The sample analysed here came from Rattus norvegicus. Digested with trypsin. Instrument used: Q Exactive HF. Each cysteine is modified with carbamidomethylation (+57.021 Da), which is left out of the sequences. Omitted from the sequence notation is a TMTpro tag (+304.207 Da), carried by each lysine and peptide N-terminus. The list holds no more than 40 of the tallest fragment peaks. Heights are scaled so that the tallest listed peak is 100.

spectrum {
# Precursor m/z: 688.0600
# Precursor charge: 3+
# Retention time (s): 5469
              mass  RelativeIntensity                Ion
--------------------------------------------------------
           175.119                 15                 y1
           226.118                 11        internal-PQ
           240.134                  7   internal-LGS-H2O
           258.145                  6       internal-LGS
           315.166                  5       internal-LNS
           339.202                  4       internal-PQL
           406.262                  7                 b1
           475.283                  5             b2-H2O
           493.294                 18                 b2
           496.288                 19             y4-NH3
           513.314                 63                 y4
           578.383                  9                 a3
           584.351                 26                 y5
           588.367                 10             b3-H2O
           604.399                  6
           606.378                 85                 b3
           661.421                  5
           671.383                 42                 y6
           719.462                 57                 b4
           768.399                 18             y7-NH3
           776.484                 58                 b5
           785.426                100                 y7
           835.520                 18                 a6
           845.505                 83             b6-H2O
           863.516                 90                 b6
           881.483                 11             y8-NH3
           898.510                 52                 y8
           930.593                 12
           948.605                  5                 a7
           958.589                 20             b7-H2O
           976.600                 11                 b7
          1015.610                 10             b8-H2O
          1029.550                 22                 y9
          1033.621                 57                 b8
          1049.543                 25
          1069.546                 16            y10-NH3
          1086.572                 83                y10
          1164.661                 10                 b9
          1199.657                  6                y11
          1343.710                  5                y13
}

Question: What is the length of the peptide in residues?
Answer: It contains 17 residues.

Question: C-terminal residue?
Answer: R (arginine).

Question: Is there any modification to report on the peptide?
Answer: Nope.

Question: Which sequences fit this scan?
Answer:
1. TSLLGSIGMLNSAPQLR (99%)

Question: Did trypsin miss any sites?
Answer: Missed cleavages: none.